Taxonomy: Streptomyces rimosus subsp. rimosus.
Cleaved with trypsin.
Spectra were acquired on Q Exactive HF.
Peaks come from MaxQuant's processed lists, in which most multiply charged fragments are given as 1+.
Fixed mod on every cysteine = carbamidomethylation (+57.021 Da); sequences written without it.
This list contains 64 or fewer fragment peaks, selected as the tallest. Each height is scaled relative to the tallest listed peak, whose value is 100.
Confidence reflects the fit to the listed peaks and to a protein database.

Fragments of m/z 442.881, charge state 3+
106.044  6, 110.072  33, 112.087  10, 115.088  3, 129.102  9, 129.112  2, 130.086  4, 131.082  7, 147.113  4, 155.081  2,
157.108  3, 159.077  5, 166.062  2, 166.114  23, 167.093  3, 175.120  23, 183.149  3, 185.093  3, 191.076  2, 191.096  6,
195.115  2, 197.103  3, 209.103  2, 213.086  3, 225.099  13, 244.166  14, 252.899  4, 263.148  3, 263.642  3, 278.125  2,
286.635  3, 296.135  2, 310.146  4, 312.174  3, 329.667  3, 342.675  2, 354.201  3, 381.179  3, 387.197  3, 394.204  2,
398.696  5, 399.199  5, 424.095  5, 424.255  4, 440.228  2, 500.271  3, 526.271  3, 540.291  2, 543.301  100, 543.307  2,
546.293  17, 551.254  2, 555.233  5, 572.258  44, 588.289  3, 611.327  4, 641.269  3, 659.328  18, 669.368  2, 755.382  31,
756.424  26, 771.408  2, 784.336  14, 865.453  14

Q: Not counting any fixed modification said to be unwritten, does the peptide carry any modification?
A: No modification to report.

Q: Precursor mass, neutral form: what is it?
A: The m/z less the proton mass (1.00728), all multiplied by 3, is 1325.621 Da.

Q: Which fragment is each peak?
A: 110.072 is imm H; 112.087 is imm R-NH3; 129.112 is a1+; 157.108 is y1-H2O+; 166.114 is y2++; 175.120 is y1+; 185.093 is int. DP-CO; 213.086 is int. DP; 263.148 is y4-H2O++; 263.642 is y4-NH3++; 286.635 is b4++; 329.667 is y5++; 526.271 is y4-NH3+; 543.301 is y4+; 555.233 is b4-NH3+; 572.258 is b4+; 755.382 is y6+; 784.336 is b6+

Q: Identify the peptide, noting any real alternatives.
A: RYHDPDPDRR - 0.99

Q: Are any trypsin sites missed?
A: The enzyme failed to cut after R1 and R9, giving a count of 2.

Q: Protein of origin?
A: 2-methylcitrate dehydratase (prpD, A0ABY3YSM0), residues 396 to 405.

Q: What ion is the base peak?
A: m/z 543.301 is y4+: the last 4 residues (PDRR), charge 1+.